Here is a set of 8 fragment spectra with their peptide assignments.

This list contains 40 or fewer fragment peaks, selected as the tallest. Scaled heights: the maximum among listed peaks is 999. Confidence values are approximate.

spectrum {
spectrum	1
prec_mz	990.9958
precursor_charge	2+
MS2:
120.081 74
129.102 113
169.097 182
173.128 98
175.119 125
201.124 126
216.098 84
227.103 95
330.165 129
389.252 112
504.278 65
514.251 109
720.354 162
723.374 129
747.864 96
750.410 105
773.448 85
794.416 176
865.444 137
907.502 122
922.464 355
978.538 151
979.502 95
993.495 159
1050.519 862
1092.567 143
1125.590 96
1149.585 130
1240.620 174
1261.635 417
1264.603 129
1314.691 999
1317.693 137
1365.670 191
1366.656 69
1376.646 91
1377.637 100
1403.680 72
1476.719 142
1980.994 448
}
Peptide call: SIEFKDPFENMGAQLVR [high]
Monoisotopic mass: 1979.9775 Da | Mass error: -0.2 ppm | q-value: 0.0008 | From protein: Chaperonin HSP60, mitochondrial (HSP60, Q37683) | Protein positions: 66-82 | Species: Trypanosoma brucei | Observed mass: 1979.977 Da
Peaks accounted for: {"parent": 1980.994, "y11": 1261.635, "b6": 720.354, "b3": 330.165, "b2": 201.124, "y1": 175.119, "y12 iso1": 1377.637, "a2": 173.128, "y12": 1376.646, "imm(F)": 120.081}

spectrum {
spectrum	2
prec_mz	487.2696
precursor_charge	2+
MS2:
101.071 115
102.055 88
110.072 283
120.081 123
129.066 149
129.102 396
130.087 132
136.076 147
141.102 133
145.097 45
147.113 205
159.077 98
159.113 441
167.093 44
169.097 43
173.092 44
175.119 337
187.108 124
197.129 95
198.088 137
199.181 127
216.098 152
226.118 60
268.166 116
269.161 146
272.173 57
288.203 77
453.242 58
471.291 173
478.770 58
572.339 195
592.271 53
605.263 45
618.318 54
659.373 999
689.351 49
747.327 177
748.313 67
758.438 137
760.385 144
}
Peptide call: AGSVSTGPAVK [very high]
Monoisotopic mass: 972.5240 Da | Mass error: +0.7 ppm | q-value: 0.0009 | From protein: Uncharacterized protein (TB927.1.670, Q4GZG0) | Protein positions: 500-510 | Species: Trypanosoma brucei | Observed mass: 972.525 Da
Peaks accounted for: {"y7": 659.373, "y1-H2O": 129.102, "y1": 147.113, "y6": 572.339, "y5": 471.291, "b3": 216.098, "b2": 129.066, "b3-H2O": 198.088, "y8": 758.438, "y1-NH3": 130.087, "PAV internal": 268.166, "a2": 101.071, "GPA internal": 226.118}

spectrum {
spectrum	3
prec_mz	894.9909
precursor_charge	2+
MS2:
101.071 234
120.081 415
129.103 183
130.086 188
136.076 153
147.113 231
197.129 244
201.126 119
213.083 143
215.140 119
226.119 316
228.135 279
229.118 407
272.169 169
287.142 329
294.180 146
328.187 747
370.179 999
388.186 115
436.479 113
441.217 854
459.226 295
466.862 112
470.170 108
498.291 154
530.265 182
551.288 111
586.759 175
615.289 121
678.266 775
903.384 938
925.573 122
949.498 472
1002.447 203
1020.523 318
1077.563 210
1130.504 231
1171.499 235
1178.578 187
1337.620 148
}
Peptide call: LDVIGLTGQEIVEFQK [high]
Monoisotopic mass: 1787.9669 Da | Mass error: +0.2 ppm | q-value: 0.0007 | From protein: Heat shock protein, putative (Tb10.389.0880, Q388X2) | Protein positions: 567-582 | Species: Trypanosoma brucei | Observed mass: 1787.967 Da
Peaks accounted for: {"b3": 328.187, "imm(F)": 120.081, "b2": 229.118, "y8": 1020.523, "imm(Q)": 101.071, "y1": 147.113, "y9": 1077.563, "y1-NH3": 130.086, "y1-H2O": 129.103, "b5": 498.291, "a2": 201.126, "y4": 551.288}

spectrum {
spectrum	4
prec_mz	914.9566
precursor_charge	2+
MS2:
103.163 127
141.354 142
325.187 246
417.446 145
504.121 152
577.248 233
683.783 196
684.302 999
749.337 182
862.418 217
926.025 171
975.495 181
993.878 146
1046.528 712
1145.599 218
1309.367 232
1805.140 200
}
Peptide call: [Acetyl]-MDPLNAVALITAGC[Carbamidomethyl]GQR [high]
Monoisotopic mass: 1827.8971 Da | Mass error: +0.8 ppm | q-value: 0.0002 | From protein: Anaphase-promoting complex subunit 4-like WD40 domain-containing protein (Tb05.27M3.360, Q57Z67) | Protein positions: 1-17 | Species: Trypanosoma brucei | Observed mass: 1827.899 Da
Peaks accounted for: {"b6": 684.302, "y10": 1046.528, "PLN internal": 325.187, "y5": 577.248, "y11": 1145.599, "y8": 862.418, "y7": 749.337, "y9": 975.495}

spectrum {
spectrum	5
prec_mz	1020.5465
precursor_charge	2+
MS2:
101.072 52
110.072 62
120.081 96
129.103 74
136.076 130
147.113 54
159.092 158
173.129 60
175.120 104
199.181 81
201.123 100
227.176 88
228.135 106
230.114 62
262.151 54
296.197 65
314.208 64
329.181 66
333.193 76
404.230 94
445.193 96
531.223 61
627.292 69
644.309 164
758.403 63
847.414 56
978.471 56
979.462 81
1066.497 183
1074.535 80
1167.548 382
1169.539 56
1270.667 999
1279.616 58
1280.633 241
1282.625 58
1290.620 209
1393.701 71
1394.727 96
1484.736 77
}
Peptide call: LISLEDVPVNLEETEAIR [high]
Monoisotopic mass: 2039.0787 Da | Mass error: -0.1 ppm | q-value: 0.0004 | From protein: PH domain-containing protein (Tb03.48O8.360, Q582W2) | Protein positions: 615-632 | Species: Trypanosoma brucei | Observed mass: 2039.078 Da
Peaks accounted for: {"y11": 1270.667, "y1": 175.120, "SLED internal": 445.193, "b2": 227.176, "a2": 199.181, "y9": 1074.535, "b3-H2O": 296.197, "b3": 314.208, "y7": 847.414}

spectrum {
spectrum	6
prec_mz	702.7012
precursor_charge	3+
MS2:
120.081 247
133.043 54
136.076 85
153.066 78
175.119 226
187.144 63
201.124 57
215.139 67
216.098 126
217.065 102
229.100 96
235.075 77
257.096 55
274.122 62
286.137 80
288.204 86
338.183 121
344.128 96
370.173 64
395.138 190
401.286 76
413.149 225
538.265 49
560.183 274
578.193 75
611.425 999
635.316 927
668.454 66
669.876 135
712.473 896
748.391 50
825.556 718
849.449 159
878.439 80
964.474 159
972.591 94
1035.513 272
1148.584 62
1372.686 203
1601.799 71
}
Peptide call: TNATIALC[Carbamidomethyl]LIADTIPAEYR [very high]
Monoisotopic mass: 2105.0827 Da | Mass error: -0.4 ppm | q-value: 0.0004 | From protein: Protein kinase domain-containing protein (Tb10.70.6740, Q38CA8) | Protein positions: 469-487 | Species: Trypanosoma brucei | Observed mass: 2105.082 Da
Peaks accounted for: {"y5": 635.316, "y9": 1035.513, "y1": 175.119, "y8": 964.474, "y7": 849.449, "b2": 216.098, "y2": 338.183, "imm(Y)": 136.076, "b4-H2O": 370.173, "imm(C(cam))": 133.043, "y4": 538.265}

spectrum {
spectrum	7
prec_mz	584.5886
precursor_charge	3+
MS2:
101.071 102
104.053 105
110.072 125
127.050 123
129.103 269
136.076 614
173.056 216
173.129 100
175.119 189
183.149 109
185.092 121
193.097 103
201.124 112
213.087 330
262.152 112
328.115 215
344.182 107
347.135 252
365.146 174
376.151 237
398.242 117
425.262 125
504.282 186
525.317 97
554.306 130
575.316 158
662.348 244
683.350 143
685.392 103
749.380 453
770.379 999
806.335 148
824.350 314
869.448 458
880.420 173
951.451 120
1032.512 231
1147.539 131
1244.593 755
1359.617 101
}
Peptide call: GDGYDPDYVSEEHLR [very high]
Monoisotopic mass: 1750.7435 Da | Mass error: +0.3 ppm | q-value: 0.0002 | From protein: Uncharacterized protein (Tb07.22O10.120, Q57XQ5) | Protein positions: 234-248 | Species: Trypanosoma brucei | Observed mass: 1750.744 Da
Peaks accounted for: {"y6": 770.379, "y10": 1244.593, "imm(Y)": 136.076, "y7": 869.448, "DP internal": 213.087, "YDP internal": 376.151, "y8": 1032.512, "b2": 173.056, "DPD internal": 328.115, "y1": 175.119, "y5": 683.350, "y9": 1147.539, "y4": 554.306, "y3": 425.262, "imm(H)": 110.072, "DP-CO internal": 185.092, "y11": 1359.617}

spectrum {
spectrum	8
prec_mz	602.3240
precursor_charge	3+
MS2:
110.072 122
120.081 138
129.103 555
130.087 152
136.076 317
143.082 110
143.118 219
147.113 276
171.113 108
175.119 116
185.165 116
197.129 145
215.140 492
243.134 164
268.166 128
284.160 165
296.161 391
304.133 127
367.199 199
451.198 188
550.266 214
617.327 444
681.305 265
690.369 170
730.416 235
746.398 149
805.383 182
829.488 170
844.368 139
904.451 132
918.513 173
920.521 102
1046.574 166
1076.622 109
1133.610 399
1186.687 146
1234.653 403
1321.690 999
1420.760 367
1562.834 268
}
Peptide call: ELAAVSTSGAAQRPATFK [very high]
Monoisotopic mass: 1803.9479 Da | Mass error: +1.3 ppm | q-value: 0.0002 | From protein: RNA polymerase II-associated protein 3 (30J2.25, Q585V5) | Protein positions: 330-347 | Species: Trypanosoma brucei | Observed mass: 1803.950 Da
Peaks accounted for: {"y13": 1321.690, "y1-H2O": 129.103, "a2": 215.140, "y12": 1234.653, "y11": 1133.610, "b3-H2O": 296.161, "y14": 1420.760, "y1": 147.113, "y16": 1562.834, "AV-CO internal": 143.118, "b4-H2O": 367.199, "y8": 918.513, "y10": 1046.574, "b2": 243.134, "y1-NH3": 130.087, "y15(2+)": 746.398, "imm(F)": 120.081, "AA internal": 143.082, "AV internal": 171.113}

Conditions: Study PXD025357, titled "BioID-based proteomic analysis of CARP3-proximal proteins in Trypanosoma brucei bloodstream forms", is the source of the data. The sample was taken from Trypanosoma brucei. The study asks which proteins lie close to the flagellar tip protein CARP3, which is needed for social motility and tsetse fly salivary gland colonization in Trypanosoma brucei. The enzyme used for digestion was trypsin. MS/MS acquired on Q Exactive. Fragments with a clear isotope pattern were recalculated as singly charged ions.